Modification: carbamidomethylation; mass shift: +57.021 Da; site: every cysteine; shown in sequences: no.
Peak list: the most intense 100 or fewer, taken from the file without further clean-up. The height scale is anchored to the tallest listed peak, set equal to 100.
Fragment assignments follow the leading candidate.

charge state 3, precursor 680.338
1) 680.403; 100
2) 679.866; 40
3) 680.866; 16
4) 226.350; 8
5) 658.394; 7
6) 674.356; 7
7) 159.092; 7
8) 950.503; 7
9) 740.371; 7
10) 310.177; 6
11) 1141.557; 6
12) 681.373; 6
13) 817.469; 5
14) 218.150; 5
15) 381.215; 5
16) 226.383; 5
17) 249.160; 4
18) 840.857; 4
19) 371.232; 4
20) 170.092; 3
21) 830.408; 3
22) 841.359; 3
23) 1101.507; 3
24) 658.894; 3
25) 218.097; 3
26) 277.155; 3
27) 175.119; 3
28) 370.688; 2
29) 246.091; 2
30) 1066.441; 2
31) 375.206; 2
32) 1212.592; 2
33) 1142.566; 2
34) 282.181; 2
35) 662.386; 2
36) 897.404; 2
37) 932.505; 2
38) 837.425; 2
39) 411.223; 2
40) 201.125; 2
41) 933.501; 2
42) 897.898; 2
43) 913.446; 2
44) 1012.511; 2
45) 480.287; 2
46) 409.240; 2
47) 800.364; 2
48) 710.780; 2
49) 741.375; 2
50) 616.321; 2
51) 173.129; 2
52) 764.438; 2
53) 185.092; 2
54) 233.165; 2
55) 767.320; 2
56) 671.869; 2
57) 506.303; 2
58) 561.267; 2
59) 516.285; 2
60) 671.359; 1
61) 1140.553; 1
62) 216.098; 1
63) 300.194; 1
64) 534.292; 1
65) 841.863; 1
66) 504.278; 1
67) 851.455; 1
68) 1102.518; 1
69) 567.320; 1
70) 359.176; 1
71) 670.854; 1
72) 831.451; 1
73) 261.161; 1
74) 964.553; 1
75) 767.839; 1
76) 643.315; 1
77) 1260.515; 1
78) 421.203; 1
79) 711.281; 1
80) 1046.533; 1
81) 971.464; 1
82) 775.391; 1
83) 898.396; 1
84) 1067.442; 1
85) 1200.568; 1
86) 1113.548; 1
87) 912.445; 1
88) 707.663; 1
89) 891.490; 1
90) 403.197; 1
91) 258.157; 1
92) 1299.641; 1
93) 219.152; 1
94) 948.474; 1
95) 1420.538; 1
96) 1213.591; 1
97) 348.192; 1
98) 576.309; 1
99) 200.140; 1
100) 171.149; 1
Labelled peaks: 175.119 -> y1 +R, 643.315 -> y7, 740.371 -> y8 +P, 370.688 -> y8²⁺, 1140.553 -> y12, 800.364 -> b8, 1101.507 -> b11 +VSD, 1200.568 -> b12 +V, 1299.641 -> b13 +V, 411.223 -> y9-H2O²⁺, 741.375 -> y8 13C, 1102.518 -> b11 13C
Top hit: DRPGGSMVVSDVVPGGPAEGR - very likely
Modifications: none
Chemical formula: C84H139N27O30S
Backbone bonds with an ion: 7 of 20
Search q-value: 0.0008
Order taken from the database: D1-V8, S10-D11, G15-G20

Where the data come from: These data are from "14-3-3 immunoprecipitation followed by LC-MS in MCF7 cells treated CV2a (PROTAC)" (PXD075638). Species: Homo sapiens. The study tests whether a molecular glue-based PROTAC (CV2a), linking a 14-3-3/ERα stabilizer to a VHL ligand, stabilizes the 14-3-3/ERα complex in cells. MCF7 cells were treated with vehicle (DMSO) or 10 µM CV2a for 6 or 24 h, and endogenous 14-3-3 was immunoprecipitated and its interactors were profiled by label-free LC-MS/MS. Sample conditions: strain: MCF7; material: cells; extract: pan-14-3-3 immunoprecipitation. Peptides were generated by digestion with trypsin. Instrument and fragmentation method: Orbitrap Exploris 480, HCD.